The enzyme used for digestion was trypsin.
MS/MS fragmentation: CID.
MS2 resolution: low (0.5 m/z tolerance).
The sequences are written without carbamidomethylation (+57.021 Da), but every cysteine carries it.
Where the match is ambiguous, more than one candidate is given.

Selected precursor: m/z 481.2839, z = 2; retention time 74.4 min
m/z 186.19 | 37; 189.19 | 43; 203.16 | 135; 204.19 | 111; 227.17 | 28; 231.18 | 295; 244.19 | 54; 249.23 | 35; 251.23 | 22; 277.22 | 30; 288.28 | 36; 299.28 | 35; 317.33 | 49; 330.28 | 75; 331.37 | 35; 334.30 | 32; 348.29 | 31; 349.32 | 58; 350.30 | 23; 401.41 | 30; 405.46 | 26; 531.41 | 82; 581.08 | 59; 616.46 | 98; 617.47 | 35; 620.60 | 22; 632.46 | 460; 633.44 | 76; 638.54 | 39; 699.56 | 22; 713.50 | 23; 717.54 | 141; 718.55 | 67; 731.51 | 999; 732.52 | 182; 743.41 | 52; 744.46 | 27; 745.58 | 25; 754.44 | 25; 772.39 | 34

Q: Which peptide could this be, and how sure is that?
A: TEVTSILAK
ID confidence: 0.99
Runners-up: none in contention

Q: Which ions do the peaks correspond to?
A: 731.51 y7 | 632.46 y6 | 231.18 b2 | 732.52 y7 13C | 203.16 a2 | 531.41 y5 | 633.44 y6 13C | 330.28 b3 | 744.46 b7 | 713.50 y7-H2O

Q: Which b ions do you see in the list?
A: b2, b3 and b7.